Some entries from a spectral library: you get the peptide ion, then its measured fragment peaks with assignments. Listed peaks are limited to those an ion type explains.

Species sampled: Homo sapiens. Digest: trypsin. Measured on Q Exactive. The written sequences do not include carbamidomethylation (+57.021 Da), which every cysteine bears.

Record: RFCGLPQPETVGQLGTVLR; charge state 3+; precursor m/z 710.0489
175.119 130 y(1)
199.106 171 int PE-CO
226.118 358 int PQ
227.102 201 int PE
310.139 294 int PET-H2O
328.150 180 int PET
521.228 148 b(4)
545.340 413 y(5)
606.317 287 a(5)
634.312 776 b(5)
658.422 257 y(6)
831.428 285 a(7)
843.504 802 y(8)
859.424 999 b(7)
942.573 214 y(9)
1043.618 330 y(10)
1269.717 307 y(12)
Probability correct: 99%